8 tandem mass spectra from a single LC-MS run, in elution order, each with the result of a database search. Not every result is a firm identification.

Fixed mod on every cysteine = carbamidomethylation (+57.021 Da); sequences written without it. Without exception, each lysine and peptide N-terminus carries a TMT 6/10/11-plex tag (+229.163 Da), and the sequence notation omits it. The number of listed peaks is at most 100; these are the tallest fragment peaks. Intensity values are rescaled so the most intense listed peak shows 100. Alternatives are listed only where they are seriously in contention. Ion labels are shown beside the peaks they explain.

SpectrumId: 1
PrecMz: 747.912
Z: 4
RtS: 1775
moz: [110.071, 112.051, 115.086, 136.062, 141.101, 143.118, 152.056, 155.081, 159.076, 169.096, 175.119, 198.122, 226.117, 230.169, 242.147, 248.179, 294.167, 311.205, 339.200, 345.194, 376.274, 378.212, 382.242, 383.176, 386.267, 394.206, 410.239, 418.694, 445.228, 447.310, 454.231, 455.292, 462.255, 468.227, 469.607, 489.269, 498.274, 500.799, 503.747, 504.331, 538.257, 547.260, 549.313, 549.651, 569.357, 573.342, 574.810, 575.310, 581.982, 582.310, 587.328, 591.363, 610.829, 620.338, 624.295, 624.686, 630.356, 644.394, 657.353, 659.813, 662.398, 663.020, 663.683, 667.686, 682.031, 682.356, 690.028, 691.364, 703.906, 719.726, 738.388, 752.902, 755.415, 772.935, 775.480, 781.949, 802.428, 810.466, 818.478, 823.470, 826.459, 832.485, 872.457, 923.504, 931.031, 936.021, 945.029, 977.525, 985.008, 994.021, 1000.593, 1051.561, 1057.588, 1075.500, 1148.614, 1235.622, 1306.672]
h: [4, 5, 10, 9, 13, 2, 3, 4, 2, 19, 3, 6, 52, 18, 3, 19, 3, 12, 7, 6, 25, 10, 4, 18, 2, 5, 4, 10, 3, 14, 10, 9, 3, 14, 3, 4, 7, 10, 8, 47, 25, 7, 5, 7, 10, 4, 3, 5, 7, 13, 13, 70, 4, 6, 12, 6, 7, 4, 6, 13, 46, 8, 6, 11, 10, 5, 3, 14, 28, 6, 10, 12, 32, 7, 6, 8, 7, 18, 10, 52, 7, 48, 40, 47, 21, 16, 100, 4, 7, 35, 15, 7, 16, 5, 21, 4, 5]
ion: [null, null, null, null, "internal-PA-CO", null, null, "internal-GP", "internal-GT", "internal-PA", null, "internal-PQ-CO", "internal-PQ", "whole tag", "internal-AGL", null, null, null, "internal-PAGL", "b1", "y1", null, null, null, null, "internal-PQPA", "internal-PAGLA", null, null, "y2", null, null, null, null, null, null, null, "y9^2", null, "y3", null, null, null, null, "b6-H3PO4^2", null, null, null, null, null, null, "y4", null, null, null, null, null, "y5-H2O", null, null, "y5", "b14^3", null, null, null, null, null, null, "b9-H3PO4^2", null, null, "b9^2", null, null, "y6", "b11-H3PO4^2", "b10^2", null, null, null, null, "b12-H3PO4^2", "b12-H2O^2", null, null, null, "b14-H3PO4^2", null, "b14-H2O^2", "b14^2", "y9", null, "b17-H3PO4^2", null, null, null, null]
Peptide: DKRPLS(+79.97)GPDVGTPQPAGLASGAK selected as M+2
ID confidence: 0.99
Next best: none close

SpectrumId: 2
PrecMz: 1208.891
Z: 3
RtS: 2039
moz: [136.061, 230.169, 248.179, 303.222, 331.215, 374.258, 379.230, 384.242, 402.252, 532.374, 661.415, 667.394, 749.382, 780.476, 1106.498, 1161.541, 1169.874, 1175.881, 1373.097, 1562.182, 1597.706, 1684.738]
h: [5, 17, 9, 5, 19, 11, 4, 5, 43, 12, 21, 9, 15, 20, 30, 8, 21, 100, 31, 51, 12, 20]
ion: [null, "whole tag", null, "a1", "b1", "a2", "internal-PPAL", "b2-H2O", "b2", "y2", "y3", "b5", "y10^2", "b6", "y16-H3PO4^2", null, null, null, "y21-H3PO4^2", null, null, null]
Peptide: TAPPALPTGYDS(+79.97)EEEEESRPMSYDEKR selected as M+2
ID confidence: 0.60
Next best: TAPPALPTGYDSEEEEES(+79.97)RPMSYDEKR selected as M+2 0.25
These differ only in where the modification sits.

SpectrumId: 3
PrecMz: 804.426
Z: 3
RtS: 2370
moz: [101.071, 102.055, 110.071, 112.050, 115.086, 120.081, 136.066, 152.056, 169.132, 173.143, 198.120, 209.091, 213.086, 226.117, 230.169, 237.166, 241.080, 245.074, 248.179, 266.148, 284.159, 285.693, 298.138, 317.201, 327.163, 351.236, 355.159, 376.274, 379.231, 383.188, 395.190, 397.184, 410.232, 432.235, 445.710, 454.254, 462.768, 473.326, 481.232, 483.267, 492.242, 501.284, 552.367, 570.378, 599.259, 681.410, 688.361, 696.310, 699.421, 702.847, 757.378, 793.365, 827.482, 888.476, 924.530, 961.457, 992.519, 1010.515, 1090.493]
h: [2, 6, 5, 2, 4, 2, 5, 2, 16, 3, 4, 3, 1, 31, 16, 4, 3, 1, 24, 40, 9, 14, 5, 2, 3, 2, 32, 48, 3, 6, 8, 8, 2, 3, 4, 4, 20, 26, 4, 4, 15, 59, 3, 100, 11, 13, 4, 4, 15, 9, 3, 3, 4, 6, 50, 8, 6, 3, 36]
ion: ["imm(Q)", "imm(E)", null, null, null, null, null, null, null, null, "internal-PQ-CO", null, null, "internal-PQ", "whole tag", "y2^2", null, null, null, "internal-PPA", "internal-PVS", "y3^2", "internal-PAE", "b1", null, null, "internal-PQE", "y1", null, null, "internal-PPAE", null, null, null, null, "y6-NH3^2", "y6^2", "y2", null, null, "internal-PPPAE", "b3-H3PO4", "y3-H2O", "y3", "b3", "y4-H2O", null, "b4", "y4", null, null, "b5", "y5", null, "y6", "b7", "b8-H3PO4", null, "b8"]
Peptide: STT(+79.97)PPPAEPVSLPQEPPK selected as M+1
ID confidence: 0.70
Next best: ST(+79.97)TPPPAEPVSLPQEPPK selected as M+1 0.30
These differ only in where the modification sits.

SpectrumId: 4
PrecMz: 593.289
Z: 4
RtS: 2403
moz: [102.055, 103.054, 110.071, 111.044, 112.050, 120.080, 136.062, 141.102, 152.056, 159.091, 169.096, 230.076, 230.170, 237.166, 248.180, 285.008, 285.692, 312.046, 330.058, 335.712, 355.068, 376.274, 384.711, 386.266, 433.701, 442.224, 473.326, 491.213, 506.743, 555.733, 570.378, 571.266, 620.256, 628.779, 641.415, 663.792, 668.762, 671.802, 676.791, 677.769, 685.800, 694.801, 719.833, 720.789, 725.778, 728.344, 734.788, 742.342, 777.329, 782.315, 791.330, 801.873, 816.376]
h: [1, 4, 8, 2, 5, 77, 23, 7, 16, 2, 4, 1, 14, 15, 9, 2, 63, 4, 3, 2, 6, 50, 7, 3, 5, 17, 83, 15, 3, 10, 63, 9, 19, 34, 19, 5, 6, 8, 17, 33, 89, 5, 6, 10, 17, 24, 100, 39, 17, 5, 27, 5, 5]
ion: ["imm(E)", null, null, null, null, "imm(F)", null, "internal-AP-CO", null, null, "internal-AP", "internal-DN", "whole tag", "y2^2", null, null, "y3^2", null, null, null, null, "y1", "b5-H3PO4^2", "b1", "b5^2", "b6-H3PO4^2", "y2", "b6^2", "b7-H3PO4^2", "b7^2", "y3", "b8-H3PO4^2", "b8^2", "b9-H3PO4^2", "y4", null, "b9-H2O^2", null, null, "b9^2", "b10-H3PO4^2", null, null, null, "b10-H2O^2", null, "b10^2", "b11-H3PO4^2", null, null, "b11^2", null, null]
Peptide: RT(+79.97)PSDDEEDNLFAPPK selected as M+1
ID confidence: 0.60
Next best: RTPS(+79.97)DDEEDNLFAPPK selected as M+1 0.40
These differ only in where the modification sits.

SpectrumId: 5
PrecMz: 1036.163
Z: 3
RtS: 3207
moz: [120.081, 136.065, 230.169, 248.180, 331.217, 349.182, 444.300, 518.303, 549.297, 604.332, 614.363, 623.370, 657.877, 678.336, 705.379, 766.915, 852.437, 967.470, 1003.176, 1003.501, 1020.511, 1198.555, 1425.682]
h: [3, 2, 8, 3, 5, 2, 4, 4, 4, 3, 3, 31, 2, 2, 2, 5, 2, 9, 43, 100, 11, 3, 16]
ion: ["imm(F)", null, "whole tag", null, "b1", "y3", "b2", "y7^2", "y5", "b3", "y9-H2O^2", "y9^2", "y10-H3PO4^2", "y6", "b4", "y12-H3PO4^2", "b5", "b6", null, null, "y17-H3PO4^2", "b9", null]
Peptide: TICTFDSSGFESMS(+79.97)PIKETVSSR selected as M+2
ID confidence: 0.95
Next best: none close

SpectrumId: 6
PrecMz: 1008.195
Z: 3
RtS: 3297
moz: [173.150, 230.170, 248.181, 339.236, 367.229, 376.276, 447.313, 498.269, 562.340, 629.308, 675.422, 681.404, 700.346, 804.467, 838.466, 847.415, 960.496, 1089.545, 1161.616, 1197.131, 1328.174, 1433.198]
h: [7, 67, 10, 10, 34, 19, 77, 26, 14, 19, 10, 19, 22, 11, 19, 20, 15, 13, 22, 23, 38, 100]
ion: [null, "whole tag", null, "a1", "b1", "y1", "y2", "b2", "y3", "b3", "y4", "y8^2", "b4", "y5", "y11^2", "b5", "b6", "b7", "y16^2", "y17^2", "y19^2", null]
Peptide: HMMAFIEQEANEKAEEIDAK selected as M+1
ID confidence: 0.98
Next best: none close

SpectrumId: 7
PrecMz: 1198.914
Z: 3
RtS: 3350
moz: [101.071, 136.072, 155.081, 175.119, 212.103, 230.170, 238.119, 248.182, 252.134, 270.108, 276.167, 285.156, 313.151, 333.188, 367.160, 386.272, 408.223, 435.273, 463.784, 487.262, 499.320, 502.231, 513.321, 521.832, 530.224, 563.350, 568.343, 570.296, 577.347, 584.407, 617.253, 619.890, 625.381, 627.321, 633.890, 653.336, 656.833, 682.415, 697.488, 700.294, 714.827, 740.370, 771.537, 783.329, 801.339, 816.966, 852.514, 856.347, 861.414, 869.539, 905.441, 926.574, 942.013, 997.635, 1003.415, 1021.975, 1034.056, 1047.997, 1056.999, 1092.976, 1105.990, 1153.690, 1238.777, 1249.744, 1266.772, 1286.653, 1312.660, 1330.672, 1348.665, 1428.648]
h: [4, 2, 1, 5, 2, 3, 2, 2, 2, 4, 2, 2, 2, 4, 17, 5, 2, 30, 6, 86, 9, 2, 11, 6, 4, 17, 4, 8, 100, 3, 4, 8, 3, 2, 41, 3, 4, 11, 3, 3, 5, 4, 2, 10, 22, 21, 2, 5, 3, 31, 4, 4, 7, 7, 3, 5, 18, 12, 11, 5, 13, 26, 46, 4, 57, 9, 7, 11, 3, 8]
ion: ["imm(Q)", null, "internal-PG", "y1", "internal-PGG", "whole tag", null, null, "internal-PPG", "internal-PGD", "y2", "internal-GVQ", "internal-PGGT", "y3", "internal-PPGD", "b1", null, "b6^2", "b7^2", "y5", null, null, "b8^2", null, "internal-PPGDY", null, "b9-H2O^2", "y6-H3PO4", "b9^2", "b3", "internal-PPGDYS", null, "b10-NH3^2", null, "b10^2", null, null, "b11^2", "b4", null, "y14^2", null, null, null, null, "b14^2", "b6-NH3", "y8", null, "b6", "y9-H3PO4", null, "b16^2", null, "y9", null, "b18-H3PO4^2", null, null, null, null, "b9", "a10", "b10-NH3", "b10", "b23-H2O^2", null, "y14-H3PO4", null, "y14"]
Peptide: RVVLGDGVQLPPGDYSTT(+79.97)PGGTLFSTT(+79.97)PGGTR selected as M+2
ID confidence: 0.85
Next best: RVVLGDGVQLPPGDYST(+79.97)TPGGTLFSTT(+79.97)PGGTR selected as M+2 0.05
These differ only in where the modification sits.

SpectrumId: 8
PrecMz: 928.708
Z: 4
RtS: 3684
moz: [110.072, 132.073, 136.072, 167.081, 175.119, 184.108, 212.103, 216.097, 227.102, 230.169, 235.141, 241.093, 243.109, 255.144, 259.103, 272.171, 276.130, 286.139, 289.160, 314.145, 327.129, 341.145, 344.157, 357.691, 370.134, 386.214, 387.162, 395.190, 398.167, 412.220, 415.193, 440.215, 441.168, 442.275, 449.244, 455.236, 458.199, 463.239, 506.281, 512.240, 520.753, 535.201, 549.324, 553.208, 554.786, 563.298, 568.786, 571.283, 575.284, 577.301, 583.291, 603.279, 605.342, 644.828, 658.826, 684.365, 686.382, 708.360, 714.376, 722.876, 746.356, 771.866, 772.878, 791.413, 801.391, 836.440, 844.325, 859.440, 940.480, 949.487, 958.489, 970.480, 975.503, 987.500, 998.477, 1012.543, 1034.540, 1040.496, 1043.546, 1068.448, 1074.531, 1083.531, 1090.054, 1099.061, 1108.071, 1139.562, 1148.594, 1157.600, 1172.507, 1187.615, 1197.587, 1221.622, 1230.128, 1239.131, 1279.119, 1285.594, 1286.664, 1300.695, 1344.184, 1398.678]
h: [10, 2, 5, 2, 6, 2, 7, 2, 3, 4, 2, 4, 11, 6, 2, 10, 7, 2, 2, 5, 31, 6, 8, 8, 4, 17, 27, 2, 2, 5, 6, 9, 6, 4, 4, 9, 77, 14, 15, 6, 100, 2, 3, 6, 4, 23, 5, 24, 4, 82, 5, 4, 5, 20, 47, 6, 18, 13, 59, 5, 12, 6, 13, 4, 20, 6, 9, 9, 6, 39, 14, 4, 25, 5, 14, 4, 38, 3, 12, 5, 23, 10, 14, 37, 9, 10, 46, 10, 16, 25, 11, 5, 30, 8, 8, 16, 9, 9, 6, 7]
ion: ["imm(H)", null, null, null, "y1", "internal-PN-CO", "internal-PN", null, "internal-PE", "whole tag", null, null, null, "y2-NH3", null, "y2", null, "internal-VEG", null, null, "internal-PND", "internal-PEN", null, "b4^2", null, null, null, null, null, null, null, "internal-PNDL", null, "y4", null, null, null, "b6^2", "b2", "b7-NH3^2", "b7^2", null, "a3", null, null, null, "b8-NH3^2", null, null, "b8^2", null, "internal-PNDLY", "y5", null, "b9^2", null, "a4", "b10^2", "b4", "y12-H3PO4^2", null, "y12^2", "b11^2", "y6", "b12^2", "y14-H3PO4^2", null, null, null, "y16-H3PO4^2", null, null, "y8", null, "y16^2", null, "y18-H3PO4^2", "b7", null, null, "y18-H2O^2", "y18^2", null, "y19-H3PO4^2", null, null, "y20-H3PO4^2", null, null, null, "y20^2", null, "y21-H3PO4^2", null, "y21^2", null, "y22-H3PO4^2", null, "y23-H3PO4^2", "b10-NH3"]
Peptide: FEAHPNDLYVEGLPENIPFRS(+79.97)PSWYGIPR selected as M+2
ID confidence: 0.98
Next best: none close

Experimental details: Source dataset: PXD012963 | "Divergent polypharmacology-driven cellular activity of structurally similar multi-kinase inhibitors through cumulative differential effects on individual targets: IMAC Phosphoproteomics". The sample material stems from Homo sapiens. Recorded for this sample: strain: NCI-H1155; material: cells; health: lung cancer cell line; dose: 1 µM; time: 3 h; extract: IMAC phosphopeptide enrichment; tmt channels: DMSO vehicle, foretinib, cabozantinib (duplicates each). Protease for the digest: trypsin. Spectra from Q Exactive.